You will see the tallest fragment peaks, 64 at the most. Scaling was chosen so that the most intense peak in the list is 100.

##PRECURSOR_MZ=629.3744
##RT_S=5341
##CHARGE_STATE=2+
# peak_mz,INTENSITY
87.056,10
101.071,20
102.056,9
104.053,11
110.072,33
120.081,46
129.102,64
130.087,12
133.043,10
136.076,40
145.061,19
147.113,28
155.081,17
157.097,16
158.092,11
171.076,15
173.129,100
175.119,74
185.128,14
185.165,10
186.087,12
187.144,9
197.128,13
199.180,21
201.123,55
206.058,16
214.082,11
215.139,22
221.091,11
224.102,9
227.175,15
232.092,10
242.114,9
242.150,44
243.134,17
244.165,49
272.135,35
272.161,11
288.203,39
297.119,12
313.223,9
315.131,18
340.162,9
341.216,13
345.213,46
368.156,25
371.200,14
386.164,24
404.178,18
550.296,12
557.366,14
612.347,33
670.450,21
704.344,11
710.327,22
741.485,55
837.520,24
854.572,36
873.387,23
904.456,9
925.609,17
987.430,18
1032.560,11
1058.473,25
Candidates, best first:
1. SGSTAIALLVTPK (0.99)
Modifications: none; Molecular formula: C56H100N14O18; Calculated monoisotopic mass: 1256.7340 Da; Intensity explained: 30%; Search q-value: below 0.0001; Source protein: PPM-type phosphatase domain-containing protein (NEMVEDRAFT_v1g213347, A7SJS2); Taxon: Nematostella vectensis; Measured neutral mass: 1256.734 Da
Interpreted peaks:
m/z 129.102: y1-H2O
m/z 130.087: y1-NH3
m/z 145.061: b2
m/z 147.113: y1
m/z 214.082: b3-H2O
m/z 232.092: b3
m/z 244.165: y2
m/z 315.131: b4-H2O
m/z 345.213: y3
m/z 386.164: b5-H2O
m/z 404.178: b5
m/z 557.366: y5
m/z 670.450: y6
m/z 741.485: y7
m/z 854.572: y8
m/z 925.609: y9

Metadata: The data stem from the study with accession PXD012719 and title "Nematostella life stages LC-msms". Material from Nematostella vectensis was analysed. Enzymatic digestion was performed using trypsin. Measured on Q Exactive (HCD).